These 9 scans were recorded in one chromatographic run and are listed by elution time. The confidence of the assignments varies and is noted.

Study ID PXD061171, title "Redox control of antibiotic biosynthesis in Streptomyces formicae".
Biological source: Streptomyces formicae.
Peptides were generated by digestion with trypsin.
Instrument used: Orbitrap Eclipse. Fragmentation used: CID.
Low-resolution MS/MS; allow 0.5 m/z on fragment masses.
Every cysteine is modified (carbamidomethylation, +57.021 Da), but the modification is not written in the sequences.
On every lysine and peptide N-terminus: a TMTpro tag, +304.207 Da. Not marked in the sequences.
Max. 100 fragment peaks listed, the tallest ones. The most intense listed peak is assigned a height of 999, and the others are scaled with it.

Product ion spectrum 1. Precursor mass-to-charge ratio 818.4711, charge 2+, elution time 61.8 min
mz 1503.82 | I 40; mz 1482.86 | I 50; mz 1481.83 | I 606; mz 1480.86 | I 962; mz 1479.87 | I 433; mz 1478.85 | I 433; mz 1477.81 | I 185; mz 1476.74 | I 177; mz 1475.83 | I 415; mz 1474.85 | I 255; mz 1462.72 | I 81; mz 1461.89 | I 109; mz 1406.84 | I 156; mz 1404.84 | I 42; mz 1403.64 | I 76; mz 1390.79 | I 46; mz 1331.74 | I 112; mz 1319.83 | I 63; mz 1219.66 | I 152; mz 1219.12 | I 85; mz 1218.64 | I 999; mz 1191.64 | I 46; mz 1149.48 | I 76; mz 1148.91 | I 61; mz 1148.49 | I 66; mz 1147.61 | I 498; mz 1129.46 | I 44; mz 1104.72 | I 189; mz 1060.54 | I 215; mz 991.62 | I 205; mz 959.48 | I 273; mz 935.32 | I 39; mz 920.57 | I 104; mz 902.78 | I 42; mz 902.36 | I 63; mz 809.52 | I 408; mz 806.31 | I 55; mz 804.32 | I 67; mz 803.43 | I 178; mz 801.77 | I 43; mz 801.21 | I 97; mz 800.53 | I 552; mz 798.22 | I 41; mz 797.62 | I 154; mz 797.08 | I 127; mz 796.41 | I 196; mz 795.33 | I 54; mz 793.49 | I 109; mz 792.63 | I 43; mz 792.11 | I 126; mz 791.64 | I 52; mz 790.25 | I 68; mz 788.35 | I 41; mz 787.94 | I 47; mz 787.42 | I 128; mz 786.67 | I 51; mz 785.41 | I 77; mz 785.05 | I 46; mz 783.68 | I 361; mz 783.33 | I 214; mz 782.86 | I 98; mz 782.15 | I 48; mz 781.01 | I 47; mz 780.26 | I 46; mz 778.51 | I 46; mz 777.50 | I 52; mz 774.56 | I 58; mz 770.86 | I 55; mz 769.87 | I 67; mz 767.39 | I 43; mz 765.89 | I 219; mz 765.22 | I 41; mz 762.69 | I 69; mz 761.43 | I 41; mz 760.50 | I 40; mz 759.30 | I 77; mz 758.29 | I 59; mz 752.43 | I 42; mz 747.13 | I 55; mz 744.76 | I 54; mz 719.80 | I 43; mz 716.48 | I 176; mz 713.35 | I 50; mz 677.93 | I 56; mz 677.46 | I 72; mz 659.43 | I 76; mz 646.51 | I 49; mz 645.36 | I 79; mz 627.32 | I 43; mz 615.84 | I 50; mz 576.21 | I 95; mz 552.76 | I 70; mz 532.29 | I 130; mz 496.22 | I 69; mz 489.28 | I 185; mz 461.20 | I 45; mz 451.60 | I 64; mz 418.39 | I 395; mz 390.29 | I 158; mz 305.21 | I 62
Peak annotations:
  390.29 a1
  418.39 b1
  489.28 b2
  532.29 y6
  627.32 y7-H2O
  645.36 y7
  659.43 b4-H2O
  677.46 b4
  716.48 y8 or b5-H2O
  793.49 a6
  803.43 b6-H2O
  804.32 b6-H2O iso1
  809.52 precursor-H2O 2+
  920.57 b7
  959.48 y11
  991.62 b8
  1060.54 y12
  1104.72 b9
  1147.61 y13
  1148.49 y13 iso1
  1191.64 b10
  1218.64 y14
  1319.83 b12
  1390.79 b13
  1461.89 b14
  1462.72 b14 iso1
Top hit: LASTGSVALSGAAAR
Estimated confidence: 0.99
Modified residues: only the fixed ones; Formula: C63[13C]7H123N19[15N]2O23; Theoretical neutral mass: 1634.9276 Da; Bonds covered: 11 of 14; Source protein: Beta-glucosidase (KY5_2472c, A0A291Q6S7); Protein's organism: Streptomyces formicae; Measured neutral mass: 1634.928 Da; Order taken from the database: G5-V7, G11-A12

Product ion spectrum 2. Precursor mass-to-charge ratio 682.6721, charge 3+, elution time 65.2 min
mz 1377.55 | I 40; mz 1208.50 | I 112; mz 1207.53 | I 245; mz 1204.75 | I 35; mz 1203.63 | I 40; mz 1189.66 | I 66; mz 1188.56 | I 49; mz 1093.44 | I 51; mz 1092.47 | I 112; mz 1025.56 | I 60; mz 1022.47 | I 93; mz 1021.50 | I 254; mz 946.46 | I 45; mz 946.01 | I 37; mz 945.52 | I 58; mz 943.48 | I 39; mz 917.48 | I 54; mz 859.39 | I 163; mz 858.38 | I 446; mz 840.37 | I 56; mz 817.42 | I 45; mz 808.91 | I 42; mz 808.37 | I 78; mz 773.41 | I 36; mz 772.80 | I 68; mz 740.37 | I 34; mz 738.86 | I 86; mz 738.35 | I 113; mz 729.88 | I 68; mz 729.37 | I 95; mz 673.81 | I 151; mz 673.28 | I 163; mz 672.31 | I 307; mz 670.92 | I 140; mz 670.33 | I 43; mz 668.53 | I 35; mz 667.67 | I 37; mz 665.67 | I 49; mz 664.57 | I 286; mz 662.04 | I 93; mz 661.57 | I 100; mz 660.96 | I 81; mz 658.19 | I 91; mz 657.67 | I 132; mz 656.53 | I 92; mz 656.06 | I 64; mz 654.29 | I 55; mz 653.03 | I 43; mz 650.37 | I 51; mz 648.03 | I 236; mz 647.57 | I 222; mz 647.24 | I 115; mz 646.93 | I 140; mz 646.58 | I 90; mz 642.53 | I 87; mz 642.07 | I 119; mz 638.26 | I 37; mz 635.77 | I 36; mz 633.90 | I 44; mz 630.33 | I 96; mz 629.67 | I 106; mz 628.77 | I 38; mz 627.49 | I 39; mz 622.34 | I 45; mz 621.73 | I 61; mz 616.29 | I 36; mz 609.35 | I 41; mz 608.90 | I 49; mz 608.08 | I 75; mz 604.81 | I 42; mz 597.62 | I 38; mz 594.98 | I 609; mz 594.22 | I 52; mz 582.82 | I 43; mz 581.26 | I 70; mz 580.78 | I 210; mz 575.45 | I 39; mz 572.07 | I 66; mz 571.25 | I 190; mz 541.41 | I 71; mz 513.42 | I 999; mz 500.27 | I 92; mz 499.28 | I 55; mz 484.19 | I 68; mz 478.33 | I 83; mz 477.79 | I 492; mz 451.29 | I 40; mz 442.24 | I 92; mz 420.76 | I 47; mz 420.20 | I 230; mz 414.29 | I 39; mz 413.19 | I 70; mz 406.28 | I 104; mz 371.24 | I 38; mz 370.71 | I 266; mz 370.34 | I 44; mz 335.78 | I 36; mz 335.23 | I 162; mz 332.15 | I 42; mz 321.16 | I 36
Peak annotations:
  335.23 b3 2+
  370.71 b4 2+
  413.19 y4
  420.20 b5 2+
  442.24 b1
  477.79 b6 2+
  484.19 y5
  513.42 a2 or b7 2+
  541.41 b2
  571.25 y6
  572.07 y6 iso1
  594.98 b8 2+
  657.67 b15 3+
  672.31 y7
  673.28 y7 iso1
  729.37 b10-H2O 2+
  738.35 b10 2+
  740.37 b4
  817.42 b12 2+
  840.37 y8-H2O
  858.38 y8
  859.39 y8 iso1
  917.48 b14 2+
  1021.50 y9
  1022.47 y9 iso1
  1025.56 b7
  1092.47 y10
  1093.44 y10 iso1
  1188.56 b8
  1207.53 y11
  1208.50 y11 iso1
  1377.55 y13
Top hit: HVQAVDAYWTSAAEHG
Estimated confidence: 0.99
Modified residues: only the fixed ones; Formula: C85[13C]7H133N23[15N]2O28; Theoretical neutral mass: 2044.9927 Da; Bonds covered: 14 of 15; Source protein: Putative citrate synthase 2 (KY5_3574, A0A291QAD6); Protein's organism: Streptomyces formicae; Measured neutral mass: 2044.994 Da; Order taken from the database: A13-E14

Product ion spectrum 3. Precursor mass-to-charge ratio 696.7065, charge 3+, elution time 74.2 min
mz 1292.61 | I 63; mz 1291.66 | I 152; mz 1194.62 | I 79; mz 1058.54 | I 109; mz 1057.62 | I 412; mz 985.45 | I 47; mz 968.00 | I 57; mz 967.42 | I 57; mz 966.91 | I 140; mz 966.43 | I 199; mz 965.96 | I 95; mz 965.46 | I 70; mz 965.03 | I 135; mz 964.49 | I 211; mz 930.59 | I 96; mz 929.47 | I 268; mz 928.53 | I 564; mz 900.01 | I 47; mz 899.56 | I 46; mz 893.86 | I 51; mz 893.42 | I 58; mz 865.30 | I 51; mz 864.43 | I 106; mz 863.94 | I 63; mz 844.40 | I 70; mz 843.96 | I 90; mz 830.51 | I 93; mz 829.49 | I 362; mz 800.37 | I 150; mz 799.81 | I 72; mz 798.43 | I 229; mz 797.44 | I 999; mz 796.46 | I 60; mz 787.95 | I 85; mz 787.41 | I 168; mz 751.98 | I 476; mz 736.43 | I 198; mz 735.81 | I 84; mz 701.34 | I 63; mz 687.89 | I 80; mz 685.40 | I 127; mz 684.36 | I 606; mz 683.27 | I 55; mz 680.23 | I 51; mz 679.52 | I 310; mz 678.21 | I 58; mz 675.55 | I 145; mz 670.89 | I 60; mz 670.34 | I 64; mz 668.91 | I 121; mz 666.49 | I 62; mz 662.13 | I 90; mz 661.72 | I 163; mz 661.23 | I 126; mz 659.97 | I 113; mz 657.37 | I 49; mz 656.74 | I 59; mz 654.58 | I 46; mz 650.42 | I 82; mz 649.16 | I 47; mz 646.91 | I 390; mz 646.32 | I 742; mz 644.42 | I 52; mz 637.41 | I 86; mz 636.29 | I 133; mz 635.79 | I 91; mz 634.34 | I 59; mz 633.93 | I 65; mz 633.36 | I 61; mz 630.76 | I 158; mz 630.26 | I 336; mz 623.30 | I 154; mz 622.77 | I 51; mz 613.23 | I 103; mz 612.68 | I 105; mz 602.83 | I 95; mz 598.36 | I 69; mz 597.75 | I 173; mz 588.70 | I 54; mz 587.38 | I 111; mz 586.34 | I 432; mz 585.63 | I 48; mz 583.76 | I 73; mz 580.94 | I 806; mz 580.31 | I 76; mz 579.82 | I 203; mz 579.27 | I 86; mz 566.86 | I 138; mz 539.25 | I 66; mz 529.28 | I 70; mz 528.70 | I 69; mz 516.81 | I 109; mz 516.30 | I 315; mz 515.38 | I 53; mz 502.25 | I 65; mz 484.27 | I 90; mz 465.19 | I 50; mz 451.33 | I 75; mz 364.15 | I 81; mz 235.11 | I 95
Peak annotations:
  515.38 y4
  516.30 b6 2+
  529.28 y9 2+
  580.94 b7 2+
  586.34 y5
  587.38 y5 iso1
  597.75 y10 2+
  630.26 b8 2+
  646.32 y11 2+
  684.36 b3
  685.40 b3 iso1
  701.34 y6
  751.98 b10 2+
  787.41 b11 2+
  797.44 b4
  798.43 b4 iso1
  829.49 y7
  830.51 y7 iso1
  843.96 b12 2+
  893.42 b13 2+
  928.53 y8
  929.47 y8 iso1
  1057.62 y9
  1058.54 y9 iso1
  1194.62 y10
  1291.66 y11
  1292.61 y11 iso1
Top hit: YSEIPHEVQDALVQR
Estimated confidence: 0.99
Modified residues: only the fixed ones; Formula: C86[13C]7H147N23[15N]2O29; Theoretical neutral mass: 2087.0972 Da; Bonds covered: 11 of 14; Source protein: Uncharacterized protein (KY5_6407c, A0A291QJ05); Protein's organism: Streptomyces formicae; Measured neutral mass: 2087.098 Da; Order taken from the database: Y1-E3, Q14-R15

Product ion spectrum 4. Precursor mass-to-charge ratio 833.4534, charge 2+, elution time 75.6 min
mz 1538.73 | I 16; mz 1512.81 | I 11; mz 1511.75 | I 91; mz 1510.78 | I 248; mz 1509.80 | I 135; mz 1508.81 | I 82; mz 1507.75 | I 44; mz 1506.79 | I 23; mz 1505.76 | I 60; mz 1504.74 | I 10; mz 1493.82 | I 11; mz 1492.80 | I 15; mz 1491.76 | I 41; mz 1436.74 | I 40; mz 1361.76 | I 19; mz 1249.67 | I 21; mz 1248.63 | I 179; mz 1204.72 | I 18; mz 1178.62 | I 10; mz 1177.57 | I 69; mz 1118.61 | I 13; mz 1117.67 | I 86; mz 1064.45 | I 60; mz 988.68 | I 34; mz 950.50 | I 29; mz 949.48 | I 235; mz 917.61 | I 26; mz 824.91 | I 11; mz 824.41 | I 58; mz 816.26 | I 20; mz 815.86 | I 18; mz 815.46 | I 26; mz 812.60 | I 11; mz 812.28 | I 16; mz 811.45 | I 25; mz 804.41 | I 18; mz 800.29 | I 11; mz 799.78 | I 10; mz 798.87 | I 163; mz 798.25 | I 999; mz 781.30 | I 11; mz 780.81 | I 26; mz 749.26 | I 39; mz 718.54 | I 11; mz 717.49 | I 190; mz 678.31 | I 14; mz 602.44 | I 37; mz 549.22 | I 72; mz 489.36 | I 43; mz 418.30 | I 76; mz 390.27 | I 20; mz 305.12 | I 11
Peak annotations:
  418.30 b1
  489.36 b2
  549.22 y5
  602.44 b3
  717.49 b4
  718.54 b4 iso1
  749.26 y7
  824.41 precursor-H2O 2+
  917.61 b6
  949.48 y9
  950.50 y9 iso1
  988.68 b7
  1064.45 y10
  1117.67 b8
  1118.61 b8 iso1
  1177.57 y11
  1178.62 y11 iso1
  1204.72 b9
  1248.63 y12
  1249.67 y12 iso1
  1491.76 b12
  1492.80 b12 iso1
Top hit: LALDSLAESTGER
Estimated confidence: 0.99
Modified residues: only the fixed ones; Formula: C64[13C]7H121N17[15N]2O26; Theoretical neutral mass: 1664.8906 Da; Bonds covered: 9 of 12; Source protein: non-specific serine/threonine protein kinase (KY5_2389c, A0A291Q7F2); Protein's organism: Streptomyces formicae; Measured neutral mass: 1664.892 Da; Order taken from the database: S5-L6, T10-E12

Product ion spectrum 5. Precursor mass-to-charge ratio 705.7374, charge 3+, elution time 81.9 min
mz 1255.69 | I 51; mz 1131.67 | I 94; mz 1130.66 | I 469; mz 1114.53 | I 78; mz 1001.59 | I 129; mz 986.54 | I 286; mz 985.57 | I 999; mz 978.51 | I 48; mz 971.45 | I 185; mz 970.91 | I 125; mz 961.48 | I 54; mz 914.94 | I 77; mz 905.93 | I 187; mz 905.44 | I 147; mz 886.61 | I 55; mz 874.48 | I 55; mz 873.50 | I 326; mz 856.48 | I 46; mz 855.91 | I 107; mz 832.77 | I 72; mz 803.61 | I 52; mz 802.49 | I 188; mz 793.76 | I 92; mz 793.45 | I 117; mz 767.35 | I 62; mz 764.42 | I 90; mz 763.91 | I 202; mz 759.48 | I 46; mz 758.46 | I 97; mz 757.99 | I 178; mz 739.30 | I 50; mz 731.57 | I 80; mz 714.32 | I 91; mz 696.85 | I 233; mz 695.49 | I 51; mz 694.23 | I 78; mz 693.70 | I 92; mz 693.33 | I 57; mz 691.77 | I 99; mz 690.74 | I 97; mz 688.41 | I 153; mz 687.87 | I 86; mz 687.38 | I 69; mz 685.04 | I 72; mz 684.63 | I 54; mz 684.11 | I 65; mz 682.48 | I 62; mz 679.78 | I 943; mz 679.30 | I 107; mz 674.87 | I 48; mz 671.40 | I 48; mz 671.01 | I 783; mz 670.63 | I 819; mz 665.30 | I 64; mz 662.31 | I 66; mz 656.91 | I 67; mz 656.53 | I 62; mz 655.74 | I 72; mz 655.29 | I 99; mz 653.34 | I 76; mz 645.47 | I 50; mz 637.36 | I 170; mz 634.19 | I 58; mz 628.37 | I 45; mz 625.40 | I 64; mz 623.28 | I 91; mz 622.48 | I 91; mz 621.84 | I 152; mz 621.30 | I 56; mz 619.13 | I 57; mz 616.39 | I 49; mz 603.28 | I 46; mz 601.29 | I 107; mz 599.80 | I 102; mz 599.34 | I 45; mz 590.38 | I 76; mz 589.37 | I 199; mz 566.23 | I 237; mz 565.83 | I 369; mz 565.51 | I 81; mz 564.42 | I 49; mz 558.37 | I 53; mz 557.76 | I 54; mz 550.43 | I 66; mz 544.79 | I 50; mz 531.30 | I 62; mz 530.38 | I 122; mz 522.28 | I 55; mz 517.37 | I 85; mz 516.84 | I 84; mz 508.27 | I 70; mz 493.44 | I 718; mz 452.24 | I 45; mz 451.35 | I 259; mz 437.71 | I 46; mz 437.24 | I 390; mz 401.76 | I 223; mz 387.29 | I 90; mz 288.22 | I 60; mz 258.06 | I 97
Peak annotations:
  288.22 y2
  387.29 y3
  437.24 b6 2+
  493.44 y9 2+
  517.37 b2
  557.76 y10 2+
  565.83 b8 2+
  589.37 y5
  590.38 y5 iso1
  616.39 b3
  621.84 y11 2+
  688.41 y6
  714.32 b11 2+
  731.57 b4
  763.91 b12 2+
  802.49 b5
  803.61 b5 iso1
  855.91 b14-H2O 2+
  873.50 b6
  874.48 b6 iso1
  970.91 b16 2+
  985.57 y9
  986.54 y9 iso1
  1001.59 b7
  1114.53 y10
  1130.66 b8
  1131.67 b8 iso1
Top hit: LVVDAAQEPEAVTTVIR
Estimated confidence: 0.99
Modified residues: only the fixed ones; Formula: C87[13C]7H160N22[15N]2O30; Theoretical neutral mass: 2114.1908 Da; Bonds covered: 12 of 16; Source protein: Thymidylate kinase (tmk, A0A291QD58); Protein's organism: Streptomyces formicae; Measured neutral mass: 2114.190 Da; Order taken from the database: L1-V2, P9-A11

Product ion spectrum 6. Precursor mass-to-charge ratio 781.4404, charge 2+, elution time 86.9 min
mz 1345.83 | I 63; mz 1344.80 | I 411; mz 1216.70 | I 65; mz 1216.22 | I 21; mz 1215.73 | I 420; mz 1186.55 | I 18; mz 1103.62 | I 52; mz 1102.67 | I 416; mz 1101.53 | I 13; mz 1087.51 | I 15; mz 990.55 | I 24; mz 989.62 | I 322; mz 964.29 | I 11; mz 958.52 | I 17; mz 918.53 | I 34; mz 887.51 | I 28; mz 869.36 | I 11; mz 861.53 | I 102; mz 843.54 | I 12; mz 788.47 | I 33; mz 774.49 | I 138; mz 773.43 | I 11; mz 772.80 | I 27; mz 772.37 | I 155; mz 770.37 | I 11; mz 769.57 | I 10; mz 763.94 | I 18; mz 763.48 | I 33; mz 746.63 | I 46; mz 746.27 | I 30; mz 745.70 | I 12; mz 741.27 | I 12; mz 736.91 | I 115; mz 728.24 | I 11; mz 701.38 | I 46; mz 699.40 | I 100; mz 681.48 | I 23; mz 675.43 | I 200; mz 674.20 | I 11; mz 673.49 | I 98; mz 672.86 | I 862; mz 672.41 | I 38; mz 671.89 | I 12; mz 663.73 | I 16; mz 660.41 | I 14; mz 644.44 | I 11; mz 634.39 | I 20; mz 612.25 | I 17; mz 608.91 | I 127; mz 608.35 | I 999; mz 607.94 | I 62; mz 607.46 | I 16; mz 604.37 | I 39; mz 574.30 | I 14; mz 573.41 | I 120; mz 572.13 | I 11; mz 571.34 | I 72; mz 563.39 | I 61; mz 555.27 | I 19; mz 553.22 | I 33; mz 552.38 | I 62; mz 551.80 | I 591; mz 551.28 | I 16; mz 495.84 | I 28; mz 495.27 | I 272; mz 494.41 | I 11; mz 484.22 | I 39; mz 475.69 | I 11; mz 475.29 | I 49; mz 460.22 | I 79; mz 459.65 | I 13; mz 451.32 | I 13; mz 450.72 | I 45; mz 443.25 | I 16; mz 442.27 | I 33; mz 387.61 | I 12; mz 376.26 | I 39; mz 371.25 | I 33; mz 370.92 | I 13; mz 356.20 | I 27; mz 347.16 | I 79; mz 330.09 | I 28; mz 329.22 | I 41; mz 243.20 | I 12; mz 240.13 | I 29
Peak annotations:
  329.22 y3-H2O
  347.16 y3
  376.26 b1
  442.27 y4-H2O
  460.22 y4
  475.29 b2
  573.41 y5
  574.30 y5 iso1
  604.37 b3
  675.43 b4
  701.38 y7
  746.63 a5
  772.37 precursor-H2O 2+
  774.49 b5
  788.47 y8
  861.53 b6
  887.51 y9
  918.53 b7
  989.62 b8
  990.55 b8 iso1
  1102.67 b9
  1103.62 b9 iso1
  1215.73 b10
  1344.80 b11
  1345.83 b11 iso1
Top hit: AVEAVSGALLEQA
Estimated confidence: 0.99
Modified residues: only the fixed ones; Formula: C62[13C]7H117N15[15N]2O23; Theoretical neutral mass: 1560.8684 Da; Bonds covered: 11 of 12; Source protein: Chaperonin GroEL (groEL, A0A291QB28); Protein's organism: Streptomyces formicae; Measured neutral mass: 1560.866 Da; Order taken from the database: Q12-A13

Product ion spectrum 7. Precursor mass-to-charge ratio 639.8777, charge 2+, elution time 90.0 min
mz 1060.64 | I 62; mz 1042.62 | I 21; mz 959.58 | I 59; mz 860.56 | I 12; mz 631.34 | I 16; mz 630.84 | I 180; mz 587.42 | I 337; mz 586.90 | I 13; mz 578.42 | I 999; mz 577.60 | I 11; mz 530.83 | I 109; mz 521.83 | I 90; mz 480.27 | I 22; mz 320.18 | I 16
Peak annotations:
  320.18 y3
  630.84 precursor-H2O 2+
  631.34 y6-H2O
  860.56 b5
  959.58 b6
  1042.62 b7-H2O
  1060.64 b7
Top hit: VILDDVTLS
Estimated confidence: 0.90
Modified residues: only the fixed ones; Formula: C51[13C]7H100N10[15N]2O19; Theoretical neutral mass: 1277.7403 Da; Bonds covered: 3 of 8; Source protein: Energy-dependent translational throttle protein EttA (ettA, A0A291Q8M3); Protein's organism: Streptomyces formicae; Measured neutral mass: 1277.741 Da; Order taken from the database: V1-D5, L8-S9

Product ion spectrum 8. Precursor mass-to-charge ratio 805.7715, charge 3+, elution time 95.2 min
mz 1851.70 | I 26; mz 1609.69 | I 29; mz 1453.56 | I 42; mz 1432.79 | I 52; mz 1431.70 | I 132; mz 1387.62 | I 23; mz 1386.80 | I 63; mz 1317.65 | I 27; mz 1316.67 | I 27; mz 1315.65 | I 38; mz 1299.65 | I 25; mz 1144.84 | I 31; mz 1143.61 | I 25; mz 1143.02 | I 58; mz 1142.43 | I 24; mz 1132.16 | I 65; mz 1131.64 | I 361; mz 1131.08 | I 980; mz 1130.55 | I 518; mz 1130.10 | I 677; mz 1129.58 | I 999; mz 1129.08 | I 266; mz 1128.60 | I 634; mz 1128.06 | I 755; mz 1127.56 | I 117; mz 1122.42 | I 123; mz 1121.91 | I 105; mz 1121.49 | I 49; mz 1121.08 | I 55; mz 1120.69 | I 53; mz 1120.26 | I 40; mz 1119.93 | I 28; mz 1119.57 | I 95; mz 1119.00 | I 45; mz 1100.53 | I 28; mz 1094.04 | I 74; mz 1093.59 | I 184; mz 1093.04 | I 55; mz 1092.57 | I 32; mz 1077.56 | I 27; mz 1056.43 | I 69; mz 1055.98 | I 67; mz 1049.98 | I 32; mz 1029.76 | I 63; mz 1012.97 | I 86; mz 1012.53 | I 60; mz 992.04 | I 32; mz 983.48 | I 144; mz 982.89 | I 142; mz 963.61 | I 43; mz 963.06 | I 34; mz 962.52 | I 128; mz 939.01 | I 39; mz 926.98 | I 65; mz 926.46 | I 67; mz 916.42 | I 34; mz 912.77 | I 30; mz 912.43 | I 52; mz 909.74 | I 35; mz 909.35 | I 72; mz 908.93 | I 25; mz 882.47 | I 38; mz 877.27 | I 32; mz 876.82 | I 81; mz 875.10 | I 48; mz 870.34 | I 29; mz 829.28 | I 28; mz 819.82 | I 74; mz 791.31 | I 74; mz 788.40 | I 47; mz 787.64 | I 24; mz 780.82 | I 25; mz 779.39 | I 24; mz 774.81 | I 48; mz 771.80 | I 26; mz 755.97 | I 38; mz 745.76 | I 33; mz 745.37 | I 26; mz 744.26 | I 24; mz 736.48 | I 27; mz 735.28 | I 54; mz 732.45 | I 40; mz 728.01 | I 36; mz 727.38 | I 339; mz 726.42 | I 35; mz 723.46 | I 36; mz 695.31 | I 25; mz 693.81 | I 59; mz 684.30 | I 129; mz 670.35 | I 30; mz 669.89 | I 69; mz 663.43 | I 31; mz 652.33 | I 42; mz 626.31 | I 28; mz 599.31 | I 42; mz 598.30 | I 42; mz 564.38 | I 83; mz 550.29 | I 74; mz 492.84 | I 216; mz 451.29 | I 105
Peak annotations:
  451.29 y1
  564.38 y2
  652.33 b3
  663.43 y3
  693.81 y10 2+
  727.38 b10 2+
  876.82 b13 2+
  882.47 y13 2+
  916.42 b5
  926.46 b14 2+
  939.01 y14 2+
  962.52 y6
  983.48 b15 2+
  1012.97 y15 2+
  1029.76 b6
  1077.56 y7
  1100.53 b7
  1315.65 y9
  1316.67 y9 iso1
  1386.80 y10
  1387.62 y10 iso1
  1453.56 b10
Top hit: SFLTYIASEDGQNVLK with a sodium ion in place of a proton (+21.982 Da) (unlocalised)
Estimated confidence: 0.40
Measured neutral mass: 2414.293 Da

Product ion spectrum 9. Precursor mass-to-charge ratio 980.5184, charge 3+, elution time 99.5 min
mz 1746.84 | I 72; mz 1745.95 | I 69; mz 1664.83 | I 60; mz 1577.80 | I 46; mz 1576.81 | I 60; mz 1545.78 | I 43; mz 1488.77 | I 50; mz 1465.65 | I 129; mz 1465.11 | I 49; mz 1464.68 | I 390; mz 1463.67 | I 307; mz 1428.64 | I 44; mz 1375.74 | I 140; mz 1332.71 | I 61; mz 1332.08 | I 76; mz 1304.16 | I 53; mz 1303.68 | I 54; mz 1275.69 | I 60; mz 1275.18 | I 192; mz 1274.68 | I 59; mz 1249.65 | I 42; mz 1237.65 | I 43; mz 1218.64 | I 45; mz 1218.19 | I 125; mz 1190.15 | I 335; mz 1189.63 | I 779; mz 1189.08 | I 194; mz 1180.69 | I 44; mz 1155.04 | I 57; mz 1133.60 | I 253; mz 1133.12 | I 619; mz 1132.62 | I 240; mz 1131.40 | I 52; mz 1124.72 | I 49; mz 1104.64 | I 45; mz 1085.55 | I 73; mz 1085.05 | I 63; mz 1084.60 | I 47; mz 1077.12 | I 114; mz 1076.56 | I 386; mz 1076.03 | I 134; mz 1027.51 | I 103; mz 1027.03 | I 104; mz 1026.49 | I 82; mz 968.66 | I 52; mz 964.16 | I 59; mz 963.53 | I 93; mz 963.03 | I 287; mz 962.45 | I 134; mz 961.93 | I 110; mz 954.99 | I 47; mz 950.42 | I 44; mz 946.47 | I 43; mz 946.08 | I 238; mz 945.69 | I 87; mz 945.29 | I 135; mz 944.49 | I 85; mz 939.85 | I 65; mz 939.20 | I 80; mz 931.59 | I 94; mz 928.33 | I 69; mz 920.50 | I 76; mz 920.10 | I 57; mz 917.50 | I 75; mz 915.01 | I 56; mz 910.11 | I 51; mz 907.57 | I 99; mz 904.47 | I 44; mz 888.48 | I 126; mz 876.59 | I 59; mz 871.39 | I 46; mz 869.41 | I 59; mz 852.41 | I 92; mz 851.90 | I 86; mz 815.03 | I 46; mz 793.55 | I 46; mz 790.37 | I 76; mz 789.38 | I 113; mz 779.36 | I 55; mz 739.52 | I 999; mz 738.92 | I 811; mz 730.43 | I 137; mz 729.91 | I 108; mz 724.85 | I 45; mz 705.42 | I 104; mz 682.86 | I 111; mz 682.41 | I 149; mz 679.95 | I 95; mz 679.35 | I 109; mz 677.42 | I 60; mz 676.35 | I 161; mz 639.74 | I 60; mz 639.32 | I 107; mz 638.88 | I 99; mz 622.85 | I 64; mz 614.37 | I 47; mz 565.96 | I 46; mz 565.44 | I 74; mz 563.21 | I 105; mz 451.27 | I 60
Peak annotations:
  563.21 y7
  565.44 b8 2+
  639.32 b9 2+
  676.35 y8
  677.42 y8 iso1
  682.41 b10 2+
  738.92 b11 2+
  789.38 y9
  852.41 b13 2+
  888.48 y10
  961.93 b15 2+
  1027.03 b16 2+
  1076.56 b17 2+
  1132.62 b18 2+
  1189.63 b19 2+
  1237.65 y13
  1275.18 b21 2+
  1463.67 y15
  1576.81 y16
  1577.80 y16 iso1
Top hit: VREGVGNLFSLPEGYEVILGNGGSTA
Estimated confidence: 0.99
Modified residues: only the fixed ones; Formula: C124[13C]7H208N32[15N]2O42; Theoretical neutral mass: 2938.5361 Da; Bonds covered: 11 of 25; Source protein: Phosphoserine aminotransferase (serC, A0A291QAX7); Protein's organism: Streptomyces formicae; Measured neutral mass: 2938.533 Da; Order taken from the database: V1-L8, P12-E13, G14-Y15, G20-N21, G22-A26